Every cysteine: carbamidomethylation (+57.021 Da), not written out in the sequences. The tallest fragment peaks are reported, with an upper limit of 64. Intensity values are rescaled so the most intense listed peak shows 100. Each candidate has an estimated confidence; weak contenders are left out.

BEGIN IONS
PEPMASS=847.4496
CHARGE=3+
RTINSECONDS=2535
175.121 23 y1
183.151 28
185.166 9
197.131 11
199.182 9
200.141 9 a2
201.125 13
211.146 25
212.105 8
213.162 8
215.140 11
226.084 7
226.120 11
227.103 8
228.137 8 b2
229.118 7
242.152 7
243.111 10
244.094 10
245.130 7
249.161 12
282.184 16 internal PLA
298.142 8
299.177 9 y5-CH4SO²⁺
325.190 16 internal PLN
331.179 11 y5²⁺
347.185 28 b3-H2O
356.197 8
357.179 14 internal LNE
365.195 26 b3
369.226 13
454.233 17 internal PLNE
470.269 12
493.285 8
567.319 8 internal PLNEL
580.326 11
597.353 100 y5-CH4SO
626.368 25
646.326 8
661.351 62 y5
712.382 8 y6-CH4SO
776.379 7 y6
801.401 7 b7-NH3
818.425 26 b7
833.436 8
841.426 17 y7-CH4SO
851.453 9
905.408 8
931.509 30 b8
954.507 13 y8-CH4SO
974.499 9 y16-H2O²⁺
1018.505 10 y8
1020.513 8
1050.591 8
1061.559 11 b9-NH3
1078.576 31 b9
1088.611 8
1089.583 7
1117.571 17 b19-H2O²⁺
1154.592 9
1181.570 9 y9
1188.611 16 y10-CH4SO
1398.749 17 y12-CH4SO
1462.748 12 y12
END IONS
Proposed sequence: NLHPLNELFPLAYIEDPKM(+15.99)NR - very high, 99%
Mods: oxidation on M19 | Mass error: +14.8 ppm | Bonds covered: 10 of 20 | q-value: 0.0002

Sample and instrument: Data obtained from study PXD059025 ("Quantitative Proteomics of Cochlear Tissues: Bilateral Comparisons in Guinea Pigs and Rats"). The study's record names Rattus norvegicus and Cavia porcellus. Experimental condition: run type: fraction series; material: cochlea (whole tissue); health: healthy; extract: SDS-PAGE in-gel trypsin digest; fraction: gel slice 2. Proteins were cut into peptides with trypsin. Spectra were recorded on Q Exactive using HCD fragmentation.